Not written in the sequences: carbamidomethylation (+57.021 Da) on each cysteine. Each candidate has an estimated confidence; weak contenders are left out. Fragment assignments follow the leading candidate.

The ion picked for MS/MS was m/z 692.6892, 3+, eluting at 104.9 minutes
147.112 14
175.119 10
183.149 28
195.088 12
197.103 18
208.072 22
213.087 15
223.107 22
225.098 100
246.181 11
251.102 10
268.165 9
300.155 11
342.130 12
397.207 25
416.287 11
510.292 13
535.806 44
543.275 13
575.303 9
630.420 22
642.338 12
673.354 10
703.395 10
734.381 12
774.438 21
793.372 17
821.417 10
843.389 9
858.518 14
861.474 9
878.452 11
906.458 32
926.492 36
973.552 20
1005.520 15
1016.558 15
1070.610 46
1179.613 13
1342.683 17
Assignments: 147.112 (y1+); 575.303 (y5+); 703.395 (y6+); 774.438 (y7+); 1016.558 (y9+); 1179.613 (y10+); 1342.683 (y11+); 821.417 (y14++); 926.492 (y16++); 225.098 (b2+); 734.381 (b7+); 197.103 (a2+); 268.165 (int. PIG); 300.155 (int. IGE); 397.207 (int. PIGE); 510.292 (int. PIGEI); 673.354 (int. PIGEIY)
Match: SHPIGEIYYEIAKEVAEK - 90%
Modified residues: none | Precursor error: -5.7 ppm | Bond coverage: 9 of 17 | Protein's organism: Bacillus atrophaeus | Stretches of unproven order: S1-H2, P3-I4, G5-I7, E10-I11, E14-E17

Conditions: Sample source (organism): Bacillus atrophaeus ATCC 9372. Proteins were cut into peptides with trypsin. Note that the instrument was Q Exactive HF.